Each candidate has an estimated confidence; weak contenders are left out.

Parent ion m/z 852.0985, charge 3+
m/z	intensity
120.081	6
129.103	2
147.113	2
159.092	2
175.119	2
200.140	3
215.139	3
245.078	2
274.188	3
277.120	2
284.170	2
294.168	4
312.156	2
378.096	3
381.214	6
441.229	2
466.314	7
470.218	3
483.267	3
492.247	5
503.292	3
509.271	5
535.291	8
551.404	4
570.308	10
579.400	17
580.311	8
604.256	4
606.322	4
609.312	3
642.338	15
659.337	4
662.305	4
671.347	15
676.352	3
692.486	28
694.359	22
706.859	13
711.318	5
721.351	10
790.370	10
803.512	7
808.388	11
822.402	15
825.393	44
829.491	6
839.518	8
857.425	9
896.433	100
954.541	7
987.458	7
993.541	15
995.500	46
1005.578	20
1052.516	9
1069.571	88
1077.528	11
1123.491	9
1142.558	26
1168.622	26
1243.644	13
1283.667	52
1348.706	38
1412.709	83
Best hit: RPVLLLM(ox)DDVDEFVAMNAQSFK, almost certain
PTMs: oxidation on M7 | Elemental formula: C113H180N28O35S2 | Monoisotopic mass: 2553.2607 Da | Precursor error: +5.1 ppm | Bond coverage: 16 of 21 | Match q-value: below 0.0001 | Protein match: Heat shock protein 90, putative (BN1205_014980, A0A0F7UMP6) | Position in protein: 611-632 | Residues whose order the peaks leave open: R1-L4, V10-D11, S20-F21
Explained peaks: imm(F) 120.081 | y(1)-H2O 129.103 | y(1) 147.113 | int. DE 245.078 | int. EF 277.120 | int. M(ox)DD 378.096 | y(3) 381.214 | b(4) 466.314 | y(4)-NH3 492.247 | y(4) 509.271 | b(9) 2+ 535.291 | a(5) 551.404 | b(5) 579.400 | y(5) 580.311 | b(11) 2+ 642.338 | b(6) 692.486 | y(6) 694.359 | b(12) 2+ 706.859 | y(7) 825.393 | b(7) 839.518 | y(8) 896.433 | b(8) 954.541 | y(9) 995.500 | b(9)-CH4SO 1005.578 | b(9) 1069.571 | y(10) 1142.558 | b(11) 1283.667 | b(12)-CH4SO 1348.706 | b(12) 1412.709

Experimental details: Species listed for the study: Homo sapiens and Toxoplasma gondii RH. Conditions of this sample: strain: RH AP2XII-1 mAID / AP2XI-2 mAID; material: infected human foreskin fibroblast cells; genotype: AP2XII-1 and AP2XI-2 conditional double knockdown (auxin-inducible degron); treatment: indole-3-acetic acid (AP2 depletion); time: 48 h; medium: DMEM with 10% fetal bovine serum. Proteolysis was carried out with trypsin. Mass spectrometer used: Q Exactive HF.